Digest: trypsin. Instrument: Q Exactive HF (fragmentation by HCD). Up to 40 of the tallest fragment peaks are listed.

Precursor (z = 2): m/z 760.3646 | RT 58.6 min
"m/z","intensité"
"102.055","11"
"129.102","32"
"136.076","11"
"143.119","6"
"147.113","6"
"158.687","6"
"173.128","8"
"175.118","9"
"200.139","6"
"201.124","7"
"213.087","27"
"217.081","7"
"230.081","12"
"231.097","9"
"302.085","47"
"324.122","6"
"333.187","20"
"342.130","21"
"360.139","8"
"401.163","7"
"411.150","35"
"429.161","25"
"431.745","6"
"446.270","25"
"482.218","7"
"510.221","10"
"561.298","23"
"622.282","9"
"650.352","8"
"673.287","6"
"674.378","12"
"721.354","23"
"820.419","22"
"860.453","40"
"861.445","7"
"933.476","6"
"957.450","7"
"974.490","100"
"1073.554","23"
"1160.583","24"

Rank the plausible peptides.
ETESVNGELDLGTR (confident)

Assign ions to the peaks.
102.055,a1
175.118,y1
213.087,b2-H2O
217.081,int. ES
231.097,b2
333.187,y3
342.130,b3-H2O
360.139,b3
429.161,b4-H2O
446.270,y4
561.298,y5
674.378,y6
974.490,y9
1073.554,y10
1160.583,y11

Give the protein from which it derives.
PWWP domain-containing protein 2 (PDP2, Q9SF36), residues 70 to 83; it is shared, with other genes numbering 1.

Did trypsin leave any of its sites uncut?
Missed cleavages: none.

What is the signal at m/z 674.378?
At m/z 674.378 the ion is y6, which denotes the last 6 residues (LDLGTR), charge 1+.